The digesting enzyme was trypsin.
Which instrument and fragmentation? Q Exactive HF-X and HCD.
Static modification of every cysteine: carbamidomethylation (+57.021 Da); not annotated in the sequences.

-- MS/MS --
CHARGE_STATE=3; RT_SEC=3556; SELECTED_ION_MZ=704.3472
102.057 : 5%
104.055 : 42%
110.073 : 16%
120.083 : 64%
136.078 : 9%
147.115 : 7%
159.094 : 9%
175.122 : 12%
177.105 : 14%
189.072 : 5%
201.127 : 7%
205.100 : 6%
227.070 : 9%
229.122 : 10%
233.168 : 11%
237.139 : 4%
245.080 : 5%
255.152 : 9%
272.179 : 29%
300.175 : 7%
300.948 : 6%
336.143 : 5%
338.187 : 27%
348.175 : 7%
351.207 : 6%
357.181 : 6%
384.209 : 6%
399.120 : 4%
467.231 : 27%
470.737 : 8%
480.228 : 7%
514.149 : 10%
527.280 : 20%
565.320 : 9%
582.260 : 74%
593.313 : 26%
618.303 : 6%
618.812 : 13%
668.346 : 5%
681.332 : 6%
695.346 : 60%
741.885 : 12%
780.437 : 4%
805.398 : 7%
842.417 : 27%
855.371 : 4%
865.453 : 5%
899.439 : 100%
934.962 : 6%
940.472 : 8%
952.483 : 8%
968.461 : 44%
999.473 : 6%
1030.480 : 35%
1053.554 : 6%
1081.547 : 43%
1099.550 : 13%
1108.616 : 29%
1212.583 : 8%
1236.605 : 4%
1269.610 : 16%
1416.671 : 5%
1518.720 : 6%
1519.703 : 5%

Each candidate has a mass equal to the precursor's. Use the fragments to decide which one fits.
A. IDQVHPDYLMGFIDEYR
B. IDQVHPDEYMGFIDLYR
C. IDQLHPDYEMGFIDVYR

Answer A: IDQVHPDYLMGFIDEYR. Tally of matched b and y ions: 20 for A, 8 for B and 5 for C.

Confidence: 99%
Matched peaks: 175.122 y1; 338.187 y2; 467.231 y3; 582.260 y4; 695.346 y5; 348.175 y5 2+; 842.417 y6; 899.439 y7; 1030.480 y8; 1518.720 y12; 999.473 y16 2+; 229.122 b2; 357.181 b3; 593.313 b5; 805.398 b7; 968.461 b8; 1081.547 b9; 1212.583 b10; 1269.610 b11; 1416.671 b12; 201.127 a2; 565.320 a5; 1053.554 a9; 177.105 int. GF-CO; 189.072 int. MG; 205.100 int. GF; 237.139 int. VH; 336.143 int. MGF; 480.228 int. DQVH; 102.057 immonium E; 104.055 immonium M; 110.073 immonium H; 120.083 immonium F; 136.078 immonium Y
Probable second peptide in the scan: EDGDDVFVHFSAIQSDGFK, charge 3, m/z 705.00; its peaks: 147.115 y1; 245.080 b2; 351.207 y3; 681.332 y6; 865.453 y8; 952.483 y9; 1099.550 y10